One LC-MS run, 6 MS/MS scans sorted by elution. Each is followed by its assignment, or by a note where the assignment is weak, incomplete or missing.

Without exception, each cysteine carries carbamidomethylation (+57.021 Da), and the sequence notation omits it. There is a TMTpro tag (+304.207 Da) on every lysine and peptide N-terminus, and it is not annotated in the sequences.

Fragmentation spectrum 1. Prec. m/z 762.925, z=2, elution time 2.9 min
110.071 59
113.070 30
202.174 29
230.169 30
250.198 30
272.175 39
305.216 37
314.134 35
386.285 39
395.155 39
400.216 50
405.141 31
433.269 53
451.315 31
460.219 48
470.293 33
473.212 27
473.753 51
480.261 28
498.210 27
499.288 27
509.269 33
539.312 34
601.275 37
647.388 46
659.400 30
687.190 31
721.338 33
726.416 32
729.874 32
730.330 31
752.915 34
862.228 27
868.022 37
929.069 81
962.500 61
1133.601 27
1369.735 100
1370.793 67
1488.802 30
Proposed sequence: SGLYCSTK picked at isotope +1, tentative
Explained peaks: 962.500 -> y5, 400.216 -> y4 2+, 305.216 -> tag ion, 451.315 -> y1

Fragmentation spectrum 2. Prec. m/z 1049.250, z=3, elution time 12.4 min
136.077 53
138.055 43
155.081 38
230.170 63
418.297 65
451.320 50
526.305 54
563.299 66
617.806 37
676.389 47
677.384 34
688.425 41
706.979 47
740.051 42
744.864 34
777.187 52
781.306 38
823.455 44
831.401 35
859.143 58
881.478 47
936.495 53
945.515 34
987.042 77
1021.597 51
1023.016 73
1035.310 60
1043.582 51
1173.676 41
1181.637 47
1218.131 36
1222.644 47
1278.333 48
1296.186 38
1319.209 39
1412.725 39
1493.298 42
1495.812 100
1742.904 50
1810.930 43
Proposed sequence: LHEWTKPEN[Deamidated]LDFIEVNVSLPR, tentative or LHEWTKPENLDFIEVNVSLPR picked at isotope +1, speculative
A deamidated peptide is hard to tell from a heavier isotope of the unmodified one.
Explained peaks under the best match: 987.042 -> b11 2+, 418.297 -> b1, 1043.582 -> precursor-NH3 3+, 1742.904 -> y15, 1222.644 -> b15-NH3 2+, 1181.637 -> b14 2+, 1173.676 -> y10, 1296.186 -> y19 2+

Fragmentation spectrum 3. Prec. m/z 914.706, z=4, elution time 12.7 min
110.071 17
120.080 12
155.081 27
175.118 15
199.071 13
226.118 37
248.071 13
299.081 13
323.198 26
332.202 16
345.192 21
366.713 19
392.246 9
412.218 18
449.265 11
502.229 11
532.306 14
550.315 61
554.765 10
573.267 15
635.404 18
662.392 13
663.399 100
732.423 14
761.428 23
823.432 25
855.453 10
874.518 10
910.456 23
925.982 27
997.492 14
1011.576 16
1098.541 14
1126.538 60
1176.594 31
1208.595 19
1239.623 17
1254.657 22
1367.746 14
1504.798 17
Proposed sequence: SGTICSSELPGAFEAAGFHLNEHLYNM[Oxidation]IIR picked at isotope +1, tentative or SGTICSSELP[Oxidation]GAFEAAGFHLNEHLYNMIIR picked at isotope +1, tentative
The peaks do not settle the modification site.
Explained peaks under the best match: 663.399 -> b4, 550.315 -> b3, 1126.538 -> b8, 226.118 -> int. PGA, 1176.594 -> y21-CH4SO 2+, 155.081 -> int. PG, 823.432 -> b5, 910.456 -> b6, 761.428 -> y6-CH4SO, 1254.657 -> y10-CH4SO, 1208.595 -> y21 2+, 635.404 -> a4, 1504.798 -> y12-CH4SO, 1239.623 -> b9, 110.071 -> imm. H, 1011.576 -> y8-CH4SO, 573.267 -> int. PGAFEA, 175.118 -> y1, 1367.746 -> y11-CH4SO, 532.306 -> b3-H2O, 1098.541 -> a8, 997.492 -> b7, 248.071 -> int. CS, 120.080 -> imm. F, 502.229 -> int. PGAFE, 449.265 -> b2, 874.518 -> y7-CH4SO, 392.246 -> b1

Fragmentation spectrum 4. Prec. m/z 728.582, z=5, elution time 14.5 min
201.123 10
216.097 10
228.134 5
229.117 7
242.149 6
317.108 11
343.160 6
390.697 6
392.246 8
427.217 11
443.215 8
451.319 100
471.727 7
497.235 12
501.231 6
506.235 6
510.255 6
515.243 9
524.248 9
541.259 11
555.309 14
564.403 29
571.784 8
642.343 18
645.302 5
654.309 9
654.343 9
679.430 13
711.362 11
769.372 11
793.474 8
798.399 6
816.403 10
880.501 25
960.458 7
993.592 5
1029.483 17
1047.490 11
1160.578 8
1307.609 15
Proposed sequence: SYSSSSGSLM[Oxidation]PSLENLDLSQVAAISNDLK picked at isotope +1, firm
Explained peaks: 451.319 -> y1, 564.403 -> y2, 880.501 -> y5, 642.343 -> b3, 1029.483 -> b8-H2O, 1307.609 -> b10, 555.309 -> b2, 679.430 -> y3, 1047.490 -> b8, 317.108 -> int. SND, 541.259 -> int. PSLEN, 711.362 -> b4-H2O, 427.217 -> int. PSLE, 216.097 -> int. SQ, 816.403 -> b5, 201.123 -> int. SL, 654.343 -> int. PSLENL, 1160.578 -> b9, 392.246 -> b1, 793.474 -> y4, 229.117 -> int. LD, 960.458 -> b7, 798.399 -> b5-H2O, 343.160 -> int. NLD, 242.149 -> int. VAA, 228.134 -> int. NL, 993.592 -> y6

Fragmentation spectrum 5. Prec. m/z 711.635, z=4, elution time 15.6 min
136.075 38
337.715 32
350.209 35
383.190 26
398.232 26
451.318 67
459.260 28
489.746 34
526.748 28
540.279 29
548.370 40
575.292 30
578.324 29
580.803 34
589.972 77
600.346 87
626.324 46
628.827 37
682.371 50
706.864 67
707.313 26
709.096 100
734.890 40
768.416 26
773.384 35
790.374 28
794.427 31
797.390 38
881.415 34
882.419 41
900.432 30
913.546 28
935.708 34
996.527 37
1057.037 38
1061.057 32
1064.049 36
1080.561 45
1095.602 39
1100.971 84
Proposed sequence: TEFLSNYLTNVDDITLVPGTLGR picked at isotope +1, tentative
Explained peaks: 600.346 -> y6, 682.371 -> b3, 136.075 -> imm. Y, 996.527 -> b6, 350.209 -> y7 2+, 913.546 -> y9, 398.232 -> y8-NH3 2+

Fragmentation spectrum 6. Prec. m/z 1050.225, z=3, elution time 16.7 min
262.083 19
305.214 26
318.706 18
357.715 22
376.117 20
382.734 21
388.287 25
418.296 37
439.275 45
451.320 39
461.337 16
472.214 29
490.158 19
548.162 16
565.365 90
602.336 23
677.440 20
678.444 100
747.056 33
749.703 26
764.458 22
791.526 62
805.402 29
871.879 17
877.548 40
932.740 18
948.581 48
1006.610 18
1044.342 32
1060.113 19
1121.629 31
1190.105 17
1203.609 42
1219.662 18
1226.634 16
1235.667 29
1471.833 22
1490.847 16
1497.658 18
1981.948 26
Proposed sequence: LFAQLAGDDM[Oxidation]EVSATELMNILNK picked at isotope +1, tentative or LFAQLAGDDMEVSATELM[Oxidation]NILNK picked at isotope +1, tentative
The peaks do not settle the modification site.
Explained peaks under the best match: 678.444 -> y3, 565.365 -> b2, 791.526 -> y4, 948.581 -> b6, 877.548 -> b5, 451.320 -> y1, 418.296 -> b1, 1235.667 -> b9, 1981.948 -> b16-NH3, 305.214 -> tag ion, 764.458 -> b4

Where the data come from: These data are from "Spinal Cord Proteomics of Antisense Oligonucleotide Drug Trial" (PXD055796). Species: Homo sapiens. Sample conditions: run type: fraction series; material: spinal cord tissue; extract: high-pH reversed-phase peptide fraction; fraction: 06. Proteolysis: trypsin. Note that the data were acquired on Orbitrap Astral with HCD fragmentation.